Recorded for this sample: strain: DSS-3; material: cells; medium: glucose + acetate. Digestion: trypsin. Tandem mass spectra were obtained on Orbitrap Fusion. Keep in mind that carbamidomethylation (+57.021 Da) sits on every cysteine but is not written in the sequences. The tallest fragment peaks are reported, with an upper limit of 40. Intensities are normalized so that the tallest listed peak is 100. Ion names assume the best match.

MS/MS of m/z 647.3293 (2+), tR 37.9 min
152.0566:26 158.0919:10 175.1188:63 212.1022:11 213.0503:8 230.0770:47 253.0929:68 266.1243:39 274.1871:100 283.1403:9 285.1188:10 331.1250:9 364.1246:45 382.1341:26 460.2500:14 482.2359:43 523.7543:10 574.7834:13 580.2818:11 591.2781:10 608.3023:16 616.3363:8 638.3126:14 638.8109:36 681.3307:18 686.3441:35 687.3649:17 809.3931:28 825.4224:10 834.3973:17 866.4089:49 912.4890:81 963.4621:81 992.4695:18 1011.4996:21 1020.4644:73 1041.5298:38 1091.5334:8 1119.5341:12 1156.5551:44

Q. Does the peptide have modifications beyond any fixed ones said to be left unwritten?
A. No reportable modification.

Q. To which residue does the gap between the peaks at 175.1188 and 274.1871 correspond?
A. The residue matching the gap of 99.0683 is valine (V), residue mass 99.0684.

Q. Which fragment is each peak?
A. 158.0919 is y1-17, 175.1188 is y1, 266.1243 is b3, 274.1871 is y2, 460.2500 is y4, 574.7834 is y9-17^2, 591.2781 is b5-17, 608.3023 is b5, 638.8109 is precursor-17^2, 686.3441 is y6, 825.4224 is y7-17, 834.3973 is b7, 992.4695 is a9, 1011.4996 is y8-17, 1020.4644 is b9, 1091.5334 is a10, 1119.5341 is b10

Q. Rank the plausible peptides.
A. AGHWRPEGEVR (good)

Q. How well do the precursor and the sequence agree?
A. Expected m/z 647.3260; deviation +5.1 ppm.

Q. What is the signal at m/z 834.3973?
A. The m/z 834.3973 peak is b7, meaning the first 7 residues (AGHWRPE), charge 1+.